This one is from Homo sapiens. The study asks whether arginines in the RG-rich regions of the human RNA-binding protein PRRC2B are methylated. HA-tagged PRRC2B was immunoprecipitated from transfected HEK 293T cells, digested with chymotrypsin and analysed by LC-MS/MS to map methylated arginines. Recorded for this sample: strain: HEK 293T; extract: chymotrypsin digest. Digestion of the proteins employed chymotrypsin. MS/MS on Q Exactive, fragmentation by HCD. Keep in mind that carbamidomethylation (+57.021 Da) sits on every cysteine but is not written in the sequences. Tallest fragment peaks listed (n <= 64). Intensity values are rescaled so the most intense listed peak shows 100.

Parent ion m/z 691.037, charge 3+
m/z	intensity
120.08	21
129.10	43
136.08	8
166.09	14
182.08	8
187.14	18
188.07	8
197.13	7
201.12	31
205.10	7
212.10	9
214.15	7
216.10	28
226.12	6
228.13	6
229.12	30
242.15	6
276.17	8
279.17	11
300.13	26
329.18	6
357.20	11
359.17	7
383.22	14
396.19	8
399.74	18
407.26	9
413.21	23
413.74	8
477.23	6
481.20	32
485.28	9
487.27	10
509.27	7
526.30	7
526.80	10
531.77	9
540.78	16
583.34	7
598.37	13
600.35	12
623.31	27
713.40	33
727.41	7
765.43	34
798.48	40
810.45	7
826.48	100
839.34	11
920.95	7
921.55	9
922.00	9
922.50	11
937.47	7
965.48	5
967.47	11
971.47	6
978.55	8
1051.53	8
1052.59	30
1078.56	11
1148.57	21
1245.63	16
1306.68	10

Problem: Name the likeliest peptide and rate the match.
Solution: VEISRQLPPNGDPNFKLF
Estimated confidence: 0.99

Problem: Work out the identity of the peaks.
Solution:
imm. F: 120.08
y1: 166.09
a2: 201.12
internal-PN: 212.10
internal-QL-CO: 214.15
b2: 229.12
internal-QL: 242.15
internal-FK: 276.17
y2: 279.17
b6^2: 357.20
internal-PNF: 359.17
y6^2: 383.22
y3: 407.26
b7^2: 413.74
internal-PPNGD: 481.20
internal-ISRQ: 485.28
internal-PNFK: 487.27
internal-PNFKL: 600.35
y11^2: 623.31
b6: 713.40
y6: 765.43
a7: 798.48
b7: 826.48
y16^2: 922.00
y16^2 isotope: 922.50
y8: 937.47
y9: 1051.53
y10: 1148.57
y11: 1245.63
b12: 1306.68

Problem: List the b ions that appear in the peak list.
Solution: b2, b6, b7 and b12.

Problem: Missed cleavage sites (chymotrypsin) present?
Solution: 2 skipped, after F15 and L17.

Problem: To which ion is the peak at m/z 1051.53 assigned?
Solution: The signal at m/z 1051.53 corresponds to y9, namely the last 9 residues (NGDPNFKLF), charge 1+.